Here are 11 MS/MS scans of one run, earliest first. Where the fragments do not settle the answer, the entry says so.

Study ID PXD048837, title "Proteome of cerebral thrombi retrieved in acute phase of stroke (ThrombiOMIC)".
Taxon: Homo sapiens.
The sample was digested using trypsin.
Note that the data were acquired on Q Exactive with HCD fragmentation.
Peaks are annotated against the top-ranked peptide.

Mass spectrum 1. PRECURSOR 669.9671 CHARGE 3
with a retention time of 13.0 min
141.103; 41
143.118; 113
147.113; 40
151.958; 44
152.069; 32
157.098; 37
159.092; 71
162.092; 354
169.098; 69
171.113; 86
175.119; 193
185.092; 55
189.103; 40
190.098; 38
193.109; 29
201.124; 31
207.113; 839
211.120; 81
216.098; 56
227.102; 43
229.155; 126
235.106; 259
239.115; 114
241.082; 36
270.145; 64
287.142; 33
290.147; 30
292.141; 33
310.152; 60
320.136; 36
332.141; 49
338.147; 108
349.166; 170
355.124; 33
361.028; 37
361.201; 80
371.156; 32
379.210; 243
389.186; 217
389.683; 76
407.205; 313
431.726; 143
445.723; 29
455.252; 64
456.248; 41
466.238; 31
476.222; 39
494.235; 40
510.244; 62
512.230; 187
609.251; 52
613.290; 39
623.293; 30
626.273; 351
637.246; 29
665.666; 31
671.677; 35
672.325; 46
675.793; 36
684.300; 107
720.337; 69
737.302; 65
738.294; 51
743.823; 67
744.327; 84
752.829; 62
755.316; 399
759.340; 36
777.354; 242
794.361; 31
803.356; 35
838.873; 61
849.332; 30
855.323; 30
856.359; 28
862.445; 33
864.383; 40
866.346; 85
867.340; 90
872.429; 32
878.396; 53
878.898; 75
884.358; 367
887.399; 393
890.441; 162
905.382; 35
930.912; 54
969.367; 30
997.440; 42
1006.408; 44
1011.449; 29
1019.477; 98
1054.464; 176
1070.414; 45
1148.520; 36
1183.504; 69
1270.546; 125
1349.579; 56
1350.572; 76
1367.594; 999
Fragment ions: {"1367.594": "y11", "207.113": "a2", "755.316": "y5", "887.399": "y15++", "884.358": "y6", "626.273": "y4", "407.205": "internal PATH", "235.106": "b2", "175.119": "y1", "512.230": "y3", "1054.464": "y8", "349.166": "y2", "1270.546": "y10", "239.115": "internal TH", "143.118": "internal GL-CO", "684.300": "y11++", "171.113": "internal GL", "866.346": "y6-H2O", "744.327": "y12-H2O++ iso1", "211.120": "internal TH-CO", "1350.572": "y11-NH3", "878.898": "y15-H2O++ iso1", "1183.504": "y9", "169.098": "internal PA", "743.823": "y12-H2O++", "737.302": "y5-H2O", "270.145": "internal PAT", "752.829": "y12++", "838.873": "y14++", "310.152": "internal ATH", "1349.579": "y11-H2O", "185.092": "internal SP", "930.912": "y16++", "878.396": "y15-H2O++", "609.251": "y4-NH3", "738.294": "y5-NH3", "332.141": "y2-NH3", "997.440": "y7", "141.103": "internal PA-CO", "157.098": "internal SP-CO", "675.793": "y11-NH3++", "803.356": "y13++", "292.141": "internal ATH-H2O", "371.156": "internal PSEG", "623.293": "b6-H2O", "1011.449": "b10"}
Top candidate: FSPATHPSEGLEENYC(+71.04)R
Match probability: 99%

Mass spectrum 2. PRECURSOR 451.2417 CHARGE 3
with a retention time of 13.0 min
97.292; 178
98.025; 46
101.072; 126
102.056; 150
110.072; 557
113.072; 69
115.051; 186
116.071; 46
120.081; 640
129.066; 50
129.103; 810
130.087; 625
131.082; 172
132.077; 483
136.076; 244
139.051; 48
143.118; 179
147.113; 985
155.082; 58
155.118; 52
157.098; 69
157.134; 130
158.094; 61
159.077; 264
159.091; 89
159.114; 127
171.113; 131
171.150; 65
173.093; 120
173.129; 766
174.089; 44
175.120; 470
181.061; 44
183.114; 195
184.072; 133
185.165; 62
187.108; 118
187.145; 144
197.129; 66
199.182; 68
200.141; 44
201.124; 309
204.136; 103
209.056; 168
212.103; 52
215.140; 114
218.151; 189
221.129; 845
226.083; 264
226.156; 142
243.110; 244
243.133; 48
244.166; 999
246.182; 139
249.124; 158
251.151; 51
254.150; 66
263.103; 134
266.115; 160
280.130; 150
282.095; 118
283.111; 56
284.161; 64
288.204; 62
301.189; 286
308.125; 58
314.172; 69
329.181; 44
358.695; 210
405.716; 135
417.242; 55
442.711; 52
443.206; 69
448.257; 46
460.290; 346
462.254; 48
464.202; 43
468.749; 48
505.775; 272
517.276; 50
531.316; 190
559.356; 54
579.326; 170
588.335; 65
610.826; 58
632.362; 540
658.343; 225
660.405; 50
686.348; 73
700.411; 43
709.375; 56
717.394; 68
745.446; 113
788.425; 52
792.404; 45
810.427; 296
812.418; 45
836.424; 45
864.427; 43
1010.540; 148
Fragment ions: {"244.166": "y2", "147.113": "y1", "129.103": "y1-H2O", "173.129": "a2", "130.087": "y1-NH3", "201.124": "b2", "136.076": "imm. Y", "183.114": "b2-H2O", "226.156": "y2-H2O", "314.172": "y3-NH3", "157.098": "y3-H2O++", "468.749": "y8++", "329.181": "internal GSAI"}
Top candidate: VTGSAITDLYSPK
Match probability: 50%

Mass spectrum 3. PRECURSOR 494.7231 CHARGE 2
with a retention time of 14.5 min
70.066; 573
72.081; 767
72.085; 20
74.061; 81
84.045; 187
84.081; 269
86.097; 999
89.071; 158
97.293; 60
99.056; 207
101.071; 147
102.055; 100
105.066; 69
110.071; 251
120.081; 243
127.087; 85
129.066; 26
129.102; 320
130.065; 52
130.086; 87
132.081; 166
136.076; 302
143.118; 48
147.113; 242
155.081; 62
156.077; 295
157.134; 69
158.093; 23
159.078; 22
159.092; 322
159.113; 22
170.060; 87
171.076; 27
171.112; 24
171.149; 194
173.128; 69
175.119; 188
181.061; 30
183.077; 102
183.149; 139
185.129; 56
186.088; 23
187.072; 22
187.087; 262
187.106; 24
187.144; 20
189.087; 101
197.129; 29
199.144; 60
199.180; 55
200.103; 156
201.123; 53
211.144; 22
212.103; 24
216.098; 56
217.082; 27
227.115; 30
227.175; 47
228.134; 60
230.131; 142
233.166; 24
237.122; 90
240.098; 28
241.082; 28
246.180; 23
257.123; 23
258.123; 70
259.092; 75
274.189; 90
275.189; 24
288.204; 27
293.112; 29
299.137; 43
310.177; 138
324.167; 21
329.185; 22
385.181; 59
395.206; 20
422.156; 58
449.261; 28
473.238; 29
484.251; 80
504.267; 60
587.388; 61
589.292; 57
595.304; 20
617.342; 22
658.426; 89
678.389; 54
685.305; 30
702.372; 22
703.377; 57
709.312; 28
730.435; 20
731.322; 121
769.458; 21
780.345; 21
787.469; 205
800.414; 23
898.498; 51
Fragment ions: {"159.092": "imm. W", "129.102": "y1-H2O", "136.076": "imm. Y", "84.081": "imm. K-NH3", "147.113": "y1", "84.045": "imm. E-H2O", "230.131": "a2", "310.177": "y2", "731.322": "y5", "102.055": "imm. E", "130.086": "y1-NH3", "258.123": "b2", "473.238": "y3"}
Top candidate: AWEEYYK
Match probability: 50%

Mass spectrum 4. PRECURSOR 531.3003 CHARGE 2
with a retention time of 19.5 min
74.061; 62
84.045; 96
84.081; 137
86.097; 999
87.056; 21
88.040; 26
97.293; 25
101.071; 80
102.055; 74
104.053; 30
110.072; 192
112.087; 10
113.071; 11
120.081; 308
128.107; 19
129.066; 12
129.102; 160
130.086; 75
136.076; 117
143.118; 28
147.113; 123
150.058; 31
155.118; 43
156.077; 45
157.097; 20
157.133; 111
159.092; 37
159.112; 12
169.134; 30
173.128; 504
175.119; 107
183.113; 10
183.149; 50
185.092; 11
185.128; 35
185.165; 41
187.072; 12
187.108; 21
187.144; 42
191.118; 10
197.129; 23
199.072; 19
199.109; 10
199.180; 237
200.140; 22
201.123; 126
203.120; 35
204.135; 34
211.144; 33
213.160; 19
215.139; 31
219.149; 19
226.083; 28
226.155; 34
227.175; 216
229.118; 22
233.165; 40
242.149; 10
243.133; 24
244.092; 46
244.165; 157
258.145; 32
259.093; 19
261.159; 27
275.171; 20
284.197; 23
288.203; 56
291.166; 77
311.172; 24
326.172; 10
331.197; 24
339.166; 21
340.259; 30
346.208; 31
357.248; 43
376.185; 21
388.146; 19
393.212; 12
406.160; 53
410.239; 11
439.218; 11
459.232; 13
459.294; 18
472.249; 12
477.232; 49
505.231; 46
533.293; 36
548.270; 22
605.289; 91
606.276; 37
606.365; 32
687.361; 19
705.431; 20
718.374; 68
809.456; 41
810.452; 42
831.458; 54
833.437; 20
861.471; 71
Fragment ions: {"86.097": "imm. L/I", "120.081": "imm. F", "129.102": "y1-H2O", "84.081": "imm. K-NH3", "147.113": "y1", "84.045": "imm. E-H2O", "101.071": "imm. Q", "130.086": "y1-NH3", "102.055": "a1", "244.092": "b2", "606.365": "y5", "258.145": "y2-NH3", "346.208": "y3", "226.083": "b2-H2O", "87.056": "imm. N", "339.166": "b3-H2O", "705.431": "y6", "275.171": "y2", "459.294": "y4", "439.218": "b4-NH3"}
Top candidate: ENLVFLAQK
Match probability: 90%

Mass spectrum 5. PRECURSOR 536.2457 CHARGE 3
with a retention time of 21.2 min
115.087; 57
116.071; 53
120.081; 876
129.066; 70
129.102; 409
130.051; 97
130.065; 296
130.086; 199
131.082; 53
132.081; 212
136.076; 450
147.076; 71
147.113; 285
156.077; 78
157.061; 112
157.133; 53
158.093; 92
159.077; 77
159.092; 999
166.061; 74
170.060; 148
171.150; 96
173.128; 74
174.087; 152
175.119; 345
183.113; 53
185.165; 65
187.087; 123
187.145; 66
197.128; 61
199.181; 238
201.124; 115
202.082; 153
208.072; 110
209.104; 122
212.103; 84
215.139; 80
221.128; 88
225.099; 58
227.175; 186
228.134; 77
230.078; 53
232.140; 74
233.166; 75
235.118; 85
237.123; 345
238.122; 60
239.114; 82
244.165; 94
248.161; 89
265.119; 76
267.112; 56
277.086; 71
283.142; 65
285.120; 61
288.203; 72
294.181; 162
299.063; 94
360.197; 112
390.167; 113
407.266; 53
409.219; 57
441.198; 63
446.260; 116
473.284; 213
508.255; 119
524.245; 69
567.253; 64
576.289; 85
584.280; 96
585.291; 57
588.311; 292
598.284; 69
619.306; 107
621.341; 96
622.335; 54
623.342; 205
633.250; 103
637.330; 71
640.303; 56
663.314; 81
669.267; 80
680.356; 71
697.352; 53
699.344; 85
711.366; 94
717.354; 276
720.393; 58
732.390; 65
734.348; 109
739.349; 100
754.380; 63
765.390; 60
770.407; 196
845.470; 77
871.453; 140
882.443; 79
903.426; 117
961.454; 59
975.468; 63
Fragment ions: {"159.092": "imm. W", "175.119": "y1", "588.311": "y5", "717.354": "y6", "473.284": "y4", "903.426": "y7", "390.167": "b3", "360.197": "y3", "633.250": "b5", "158.093": "y1-NH3", "699.344": "y6-H2O", "232.140": "y2", "277.086": "b2"}
Top candidate: M(+15.99)ELNEAWEDLQGR
Match probability: 99%
Another precursor seems to contribute: NSTFSEIFK (2+, m/z 536.77): y1 147.113, b2 202.082, y2 294.181, y3 407.266, y5 623.342, y6 770.407, y7 871.453

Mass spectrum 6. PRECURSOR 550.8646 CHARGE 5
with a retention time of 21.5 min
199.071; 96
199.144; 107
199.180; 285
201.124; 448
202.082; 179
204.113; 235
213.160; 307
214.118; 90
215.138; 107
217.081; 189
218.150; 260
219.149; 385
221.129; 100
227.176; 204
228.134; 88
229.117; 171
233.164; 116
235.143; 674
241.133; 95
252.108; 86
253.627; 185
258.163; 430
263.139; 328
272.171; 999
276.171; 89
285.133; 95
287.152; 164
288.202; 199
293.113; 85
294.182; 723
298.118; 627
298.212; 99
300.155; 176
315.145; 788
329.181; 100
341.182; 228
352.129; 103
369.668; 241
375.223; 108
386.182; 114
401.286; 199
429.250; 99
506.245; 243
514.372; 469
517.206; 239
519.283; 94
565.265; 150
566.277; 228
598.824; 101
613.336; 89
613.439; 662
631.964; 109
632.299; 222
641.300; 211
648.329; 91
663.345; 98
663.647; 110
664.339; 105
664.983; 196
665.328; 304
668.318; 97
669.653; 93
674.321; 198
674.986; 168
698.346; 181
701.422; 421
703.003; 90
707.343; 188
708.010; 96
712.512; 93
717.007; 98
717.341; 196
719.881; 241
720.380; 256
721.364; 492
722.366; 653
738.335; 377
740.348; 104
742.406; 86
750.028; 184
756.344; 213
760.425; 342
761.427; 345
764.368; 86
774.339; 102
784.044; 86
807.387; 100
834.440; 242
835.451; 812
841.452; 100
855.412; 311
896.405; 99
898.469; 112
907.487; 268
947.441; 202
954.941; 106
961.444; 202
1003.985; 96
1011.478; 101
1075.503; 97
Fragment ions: no ion series assigned
Top candidate: unidentified

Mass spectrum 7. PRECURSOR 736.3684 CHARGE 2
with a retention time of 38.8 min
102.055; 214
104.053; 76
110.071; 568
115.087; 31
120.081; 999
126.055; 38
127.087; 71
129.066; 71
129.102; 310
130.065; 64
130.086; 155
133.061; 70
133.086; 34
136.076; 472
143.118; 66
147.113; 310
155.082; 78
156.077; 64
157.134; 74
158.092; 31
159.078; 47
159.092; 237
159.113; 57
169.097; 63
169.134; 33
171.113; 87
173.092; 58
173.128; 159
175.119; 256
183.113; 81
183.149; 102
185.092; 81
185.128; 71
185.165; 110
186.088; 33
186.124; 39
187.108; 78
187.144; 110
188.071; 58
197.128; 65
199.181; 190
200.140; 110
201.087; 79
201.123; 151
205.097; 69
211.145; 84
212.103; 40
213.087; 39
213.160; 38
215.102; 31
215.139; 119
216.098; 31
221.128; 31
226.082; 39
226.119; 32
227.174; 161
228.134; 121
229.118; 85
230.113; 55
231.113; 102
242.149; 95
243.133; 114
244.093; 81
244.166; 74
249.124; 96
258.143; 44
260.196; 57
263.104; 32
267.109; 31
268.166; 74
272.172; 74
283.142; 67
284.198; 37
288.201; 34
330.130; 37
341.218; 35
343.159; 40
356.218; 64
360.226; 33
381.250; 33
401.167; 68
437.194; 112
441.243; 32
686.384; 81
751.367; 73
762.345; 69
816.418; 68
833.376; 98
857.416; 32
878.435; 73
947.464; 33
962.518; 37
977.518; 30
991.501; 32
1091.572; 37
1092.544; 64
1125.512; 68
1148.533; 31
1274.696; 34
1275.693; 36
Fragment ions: no ion series assigned
Top candidate: not identified

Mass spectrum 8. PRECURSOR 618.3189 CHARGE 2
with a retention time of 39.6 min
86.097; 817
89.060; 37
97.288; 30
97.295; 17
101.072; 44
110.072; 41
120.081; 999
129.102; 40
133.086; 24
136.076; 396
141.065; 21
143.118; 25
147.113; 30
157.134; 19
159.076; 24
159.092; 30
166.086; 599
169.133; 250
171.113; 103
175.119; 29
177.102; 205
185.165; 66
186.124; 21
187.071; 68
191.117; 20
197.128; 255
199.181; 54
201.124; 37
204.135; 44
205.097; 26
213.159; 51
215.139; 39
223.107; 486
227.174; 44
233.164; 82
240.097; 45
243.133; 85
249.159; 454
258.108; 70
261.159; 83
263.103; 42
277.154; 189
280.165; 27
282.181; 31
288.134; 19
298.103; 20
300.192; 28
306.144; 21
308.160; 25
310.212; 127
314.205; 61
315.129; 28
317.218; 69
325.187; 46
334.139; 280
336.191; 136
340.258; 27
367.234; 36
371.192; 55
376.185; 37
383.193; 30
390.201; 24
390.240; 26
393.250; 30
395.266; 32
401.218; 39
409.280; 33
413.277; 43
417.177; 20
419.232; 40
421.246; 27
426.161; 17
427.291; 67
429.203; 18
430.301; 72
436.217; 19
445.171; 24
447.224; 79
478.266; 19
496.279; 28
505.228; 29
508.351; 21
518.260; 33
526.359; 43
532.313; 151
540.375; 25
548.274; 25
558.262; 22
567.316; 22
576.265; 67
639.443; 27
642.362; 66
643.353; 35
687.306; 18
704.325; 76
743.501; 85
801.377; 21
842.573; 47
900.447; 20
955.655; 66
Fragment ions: no ion series assigned
Top candidate: no reliable match

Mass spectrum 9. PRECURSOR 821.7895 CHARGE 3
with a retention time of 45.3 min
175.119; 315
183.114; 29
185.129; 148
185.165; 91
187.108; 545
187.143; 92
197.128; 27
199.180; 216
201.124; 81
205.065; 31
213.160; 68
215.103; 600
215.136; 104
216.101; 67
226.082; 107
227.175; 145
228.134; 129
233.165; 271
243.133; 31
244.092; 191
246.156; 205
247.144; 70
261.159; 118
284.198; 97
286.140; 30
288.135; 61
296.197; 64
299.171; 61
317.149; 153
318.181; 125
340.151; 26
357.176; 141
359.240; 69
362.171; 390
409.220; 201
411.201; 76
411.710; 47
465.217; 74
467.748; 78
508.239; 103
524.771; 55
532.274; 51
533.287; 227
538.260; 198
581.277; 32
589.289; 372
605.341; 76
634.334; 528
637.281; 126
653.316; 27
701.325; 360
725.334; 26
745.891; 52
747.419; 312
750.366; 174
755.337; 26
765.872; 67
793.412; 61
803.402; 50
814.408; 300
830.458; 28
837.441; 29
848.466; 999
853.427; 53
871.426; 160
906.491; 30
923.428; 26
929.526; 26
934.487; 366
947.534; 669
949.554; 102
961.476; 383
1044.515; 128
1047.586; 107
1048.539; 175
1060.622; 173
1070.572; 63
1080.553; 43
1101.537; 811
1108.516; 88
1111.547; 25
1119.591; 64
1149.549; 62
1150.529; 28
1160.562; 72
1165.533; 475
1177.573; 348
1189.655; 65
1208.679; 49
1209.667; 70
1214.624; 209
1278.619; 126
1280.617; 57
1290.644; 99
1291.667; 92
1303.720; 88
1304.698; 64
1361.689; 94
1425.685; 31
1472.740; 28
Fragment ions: no ion series assigned
Top candidate: no confident match

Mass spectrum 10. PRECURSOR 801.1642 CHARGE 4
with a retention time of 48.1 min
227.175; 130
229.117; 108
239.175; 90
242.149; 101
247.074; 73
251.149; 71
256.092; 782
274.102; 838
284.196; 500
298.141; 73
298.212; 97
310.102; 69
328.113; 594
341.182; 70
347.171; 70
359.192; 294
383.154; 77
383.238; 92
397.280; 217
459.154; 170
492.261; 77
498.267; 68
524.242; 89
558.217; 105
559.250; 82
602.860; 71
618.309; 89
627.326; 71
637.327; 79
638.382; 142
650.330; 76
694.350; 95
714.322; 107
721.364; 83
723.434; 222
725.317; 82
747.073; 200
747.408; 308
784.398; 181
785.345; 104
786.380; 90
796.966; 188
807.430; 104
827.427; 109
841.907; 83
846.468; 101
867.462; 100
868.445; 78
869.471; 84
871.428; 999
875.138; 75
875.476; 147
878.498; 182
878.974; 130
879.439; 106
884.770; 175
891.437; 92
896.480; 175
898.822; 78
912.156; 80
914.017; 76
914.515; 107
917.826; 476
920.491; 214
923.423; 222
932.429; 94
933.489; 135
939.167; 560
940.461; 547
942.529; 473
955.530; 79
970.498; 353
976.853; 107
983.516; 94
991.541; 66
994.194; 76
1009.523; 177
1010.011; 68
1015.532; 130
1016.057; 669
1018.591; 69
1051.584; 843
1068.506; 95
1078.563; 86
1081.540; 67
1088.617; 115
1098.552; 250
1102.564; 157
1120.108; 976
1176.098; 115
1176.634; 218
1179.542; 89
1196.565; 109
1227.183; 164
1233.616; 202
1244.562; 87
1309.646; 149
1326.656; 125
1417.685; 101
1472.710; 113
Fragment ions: {"1120.108": "y21++", "1051.584": "y20++", "274.102": "b3", "256.092": "b3-H2O", "1016.057": "y19++", "939.167": "y27+++", "284.196": "internal LAV", "942.529": "y18++", "747.408": "y21+++ iso1", "723.434": "y14++", "1176.634": "y22++", "747.073": "y21+++", "796.966": "y15++", "878.498": "y16++", "896.480": "y25+++", "1227.183": "y23++", "638.382": "y12++", "1088.617": "y10-NH3", "976.853": "y28+++", "914.515": "y17++ iso1", "242.149": "internal IGA", "867.462": "y24+++", "914.017": "y17++", "602.860": "y11++", "251.149": "y6+++", "347.171": "internal AFGA"}
Top candidate: ASDIGASM(+15.99)TIHAFGAYFGLAVAGILYRSGLR
Match probability: 90%

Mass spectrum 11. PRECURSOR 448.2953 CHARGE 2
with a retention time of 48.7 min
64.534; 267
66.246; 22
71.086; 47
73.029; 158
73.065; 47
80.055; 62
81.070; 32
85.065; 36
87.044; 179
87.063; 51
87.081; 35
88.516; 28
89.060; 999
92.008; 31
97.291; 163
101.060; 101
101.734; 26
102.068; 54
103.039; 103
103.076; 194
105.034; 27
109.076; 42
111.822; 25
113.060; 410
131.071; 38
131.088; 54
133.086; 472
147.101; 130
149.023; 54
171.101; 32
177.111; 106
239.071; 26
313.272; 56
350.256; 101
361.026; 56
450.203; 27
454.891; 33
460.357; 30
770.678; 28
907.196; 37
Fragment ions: no ion series assigned
Top candidate: unassigned